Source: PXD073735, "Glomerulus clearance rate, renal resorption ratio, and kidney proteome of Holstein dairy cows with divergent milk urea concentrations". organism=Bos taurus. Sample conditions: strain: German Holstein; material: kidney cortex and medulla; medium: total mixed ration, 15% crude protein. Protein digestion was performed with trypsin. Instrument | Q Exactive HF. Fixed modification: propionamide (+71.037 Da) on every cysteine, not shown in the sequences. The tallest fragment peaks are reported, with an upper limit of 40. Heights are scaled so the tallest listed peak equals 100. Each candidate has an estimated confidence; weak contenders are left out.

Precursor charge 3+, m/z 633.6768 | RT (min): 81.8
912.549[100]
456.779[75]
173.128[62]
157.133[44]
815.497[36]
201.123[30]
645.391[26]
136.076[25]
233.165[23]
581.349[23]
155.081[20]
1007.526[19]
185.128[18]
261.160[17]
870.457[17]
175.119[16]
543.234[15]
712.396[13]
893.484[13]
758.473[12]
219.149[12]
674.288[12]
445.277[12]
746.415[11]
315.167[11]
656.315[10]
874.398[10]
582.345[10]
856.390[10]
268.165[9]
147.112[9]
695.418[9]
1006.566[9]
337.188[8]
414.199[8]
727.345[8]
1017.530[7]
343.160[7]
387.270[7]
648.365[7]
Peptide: SIMN(deam)GGLAEIPGLSINLAK
Confidence in the match: more likely than not, 80%
Competing matches: something unlisted - less likely, 20%
Precursor neutral mass: 1898.009 Da
Annotation: {"y1": 147.112, "int(PG)": 155.081, "int(LA-CO)": 157.133, "a2": 173.128, "int(LA)": 185.128, "b2": 201.123, "int(IPG)": 268.165, "int(SIN)": 315.167, "int(N(deam)GGL)": 343.160, "y4": 445.277, "y9^2+": 456.779, "y6": 645.391, "b8-H2O": 727.345, "y7": 758.473, "y8": 815.497, "b9-H2O": 856.390, "b9": 874.398, "y9": 912.549}